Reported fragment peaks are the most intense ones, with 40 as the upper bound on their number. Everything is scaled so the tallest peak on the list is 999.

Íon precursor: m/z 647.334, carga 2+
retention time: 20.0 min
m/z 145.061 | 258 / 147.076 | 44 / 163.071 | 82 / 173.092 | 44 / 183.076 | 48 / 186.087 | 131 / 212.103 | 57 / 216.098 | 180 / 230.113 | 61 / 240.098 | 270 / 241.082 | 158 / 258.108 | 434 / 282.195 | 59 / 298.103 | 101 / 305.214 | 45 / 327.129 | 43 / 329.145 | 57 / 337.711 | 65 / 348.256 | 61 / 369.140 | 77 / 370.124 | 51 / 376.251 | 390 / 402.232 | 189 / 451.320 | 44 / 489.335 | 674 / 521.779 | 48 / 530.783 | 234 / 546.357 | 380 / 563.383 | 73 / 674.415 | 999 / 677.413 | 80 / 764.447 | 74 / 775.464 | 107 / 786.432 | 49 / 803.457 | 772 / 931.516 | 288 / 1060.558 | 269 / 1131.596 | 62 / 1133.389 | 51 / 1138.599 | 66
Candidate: [TMTpro]-ALGQEQEAGS [very strong]
Elemental formula: C47[13C]7H89N13[15N]2O21 | Calculated monoisotopic mass: 1292.6533 Da | Explained intensity: 78% | Backbone bonds with an ion: 8 of 9 | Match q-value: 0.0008 | Measured neutral mass: 1292.653 Da
Fragment annotation: y2-H2O = 145.061, y2 = 163.071, int(GQ) = 186.087, y3-H2O = 216.098, int(QE-CO) = 230.113, int(QE-H2O) = 240.098, int(QE) = 258.108, tag ion = 305.214, int(QEA) = 329.145, a1 = 348.256, b1 = 376.251, b2 = 489.335, b3 = 546.357, b4 = 674.415, a5 = 775.464, b5-NH3 = 786.432, b5 = 803.457, b6 = 931.516, b7 = 1060.558, b8 = 1131.596

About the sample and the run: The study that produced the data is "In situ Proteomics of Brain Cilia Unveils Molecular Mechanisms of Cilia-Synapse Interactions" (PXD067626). Species of origin: Mus musculus. Sample details: extract: streptavidin-enriched biotinylated proteins; fraction: fraction 1. Proteins were proteolysed with trypsin. MS2 fragmentation method: HCD.